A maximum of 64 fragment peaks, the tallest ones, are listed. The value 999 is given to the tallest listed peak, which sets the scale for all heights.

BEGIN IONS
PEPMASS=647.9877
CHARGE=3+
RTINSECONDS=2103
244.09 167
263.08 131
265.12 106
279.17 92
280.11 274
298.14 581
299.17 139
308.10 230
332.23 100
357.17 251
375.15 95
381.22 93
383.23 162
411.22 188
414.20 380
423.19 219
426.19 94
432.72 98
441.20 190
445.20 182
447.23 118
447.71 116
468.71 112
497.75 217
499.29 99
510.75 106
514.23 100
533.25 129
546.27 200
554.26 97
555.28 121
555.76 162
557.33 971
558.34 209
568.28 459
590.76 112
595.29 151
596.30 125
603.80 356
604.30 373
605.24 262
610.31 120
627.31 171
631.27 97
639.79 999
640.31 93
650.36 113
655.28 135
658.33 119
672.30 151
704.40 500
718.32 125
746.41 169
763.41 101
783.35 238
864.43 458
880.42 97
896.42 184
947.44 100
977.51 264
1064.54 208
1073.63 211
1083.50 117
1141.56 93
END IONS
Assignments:
- y5^2, 279.17
- PEA internal, 298.14
- b3, 299.17
- QDL internal, 357.17
- PEAI internal, 411.22
- b4, 414.20
- y7^2, 432.72
- FPEA internal, 445.20
- y5, 557.33
- b6-H2O, 610.31
- y6, 704.40
- y7, 864.43
- b9-H2O, 947.44
- y8, 977.51
- y9, 1064.54
Call: AVQDLTYSSLC[+57.0215]FPEAIK
Confidence in the match: fairly confident
Modified residues: carbamidomethylation on C11; Chemical formula: C87H136N20O28S; Mass error: -7.3 ppm; Share of listed intensity explained: 34%; Protein match: Polyunsaturated fatty acid 5-lipoxygenase (Alox5, P48999); Order not fixed by the main ion series: A1-Q3, L5-S8, P13-K17

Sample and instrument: Species: Mus musculus. Conditions of this sample: material: spleen macrophages; health: beta-thalassemia; genotype: Hbbth3/+ (heterozygous beta1/beta2 globin deletion). Proteolysis was carried out with trypsin. The measurements were made on timsTOF Pro 2.